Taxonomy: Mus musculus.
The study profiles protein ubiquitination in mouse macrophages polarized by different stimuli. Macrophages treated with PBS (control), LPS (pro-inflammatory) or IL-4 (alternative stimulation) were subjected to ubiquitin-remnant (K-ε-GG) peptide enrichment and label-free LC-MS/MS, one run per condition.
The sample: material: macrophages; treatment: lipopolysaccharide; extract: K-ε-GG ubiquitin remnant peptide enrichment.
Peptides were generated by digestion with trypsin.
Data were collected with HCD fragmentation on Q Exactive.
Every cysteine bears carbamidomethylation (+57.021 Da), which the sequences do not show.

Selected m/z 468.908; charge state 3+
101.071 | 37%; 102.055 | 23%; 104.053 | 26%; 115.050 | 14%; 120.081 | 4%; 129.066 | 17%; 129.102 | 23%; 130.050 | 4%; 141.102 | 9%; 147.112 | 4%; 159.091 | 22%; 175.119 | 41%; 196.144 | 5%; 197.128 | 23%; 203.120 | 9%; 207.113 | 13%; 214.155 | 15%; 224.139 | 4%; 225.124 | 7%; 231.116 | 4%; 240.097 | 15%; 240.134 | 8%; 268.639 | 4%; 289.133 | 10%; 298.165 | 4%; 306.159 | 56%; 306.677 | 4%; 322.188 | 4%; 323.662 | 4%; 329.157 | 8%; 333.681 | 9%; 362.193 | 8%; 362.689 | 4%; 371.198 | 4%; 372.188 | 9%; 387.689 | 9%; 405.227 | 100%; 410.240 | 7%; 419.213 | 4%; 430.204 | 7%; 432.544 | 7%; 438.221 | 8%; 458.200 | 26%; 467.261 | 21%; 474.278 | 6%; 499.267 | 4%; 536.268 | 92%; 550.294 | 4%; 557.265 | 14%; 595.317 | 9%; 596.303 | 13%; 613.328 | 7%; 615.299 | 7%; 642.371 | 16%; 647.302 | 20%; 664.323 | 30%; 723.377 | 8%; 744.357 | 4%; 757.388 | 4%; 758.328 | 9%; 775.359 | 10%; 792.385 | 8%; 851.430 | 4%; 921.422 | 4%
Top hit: QLK(+114.04)EQQMVMR
Chance of being right: 0.99
Modified residues: a diglycine remnant of ubiquitin on K3
Elemental formula: C57H101N19O18S2
Bond coverage: 7 of 9
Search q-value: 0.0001
Observed mass: 1403.702 Da
Residues the ladder does not order: Q1-K3
Fragment assignments:
y1: 175.119
y2: 306.159
y3: 405.227
y3(2+): 203.120
y4: 536.268
y4(2+): 268.639
y5: 664.323
y6: 792.385
y7: 921.422
b4: 613.328
b5(2+): 371.198
y2-NH3: 289.133
y5-NH3: 647.302
y6-NH3: 775.359
b2-H2O: 224.139
b2-NH3: 225.124
b3-NH3: 467.261
b4-H2O: 595.317
b4-NH3: 596.303
b4-H2O(2+): 298.165
b5-H2O: 723.377
b5-H2O(2+): 362.193
b6-H2O: 851.430
a1: 101.071
a2: 214.155
internal-MV: 231.116
internal-K(+114.04)E: 372.188
E immonium: 102.055
M immonium: 104.053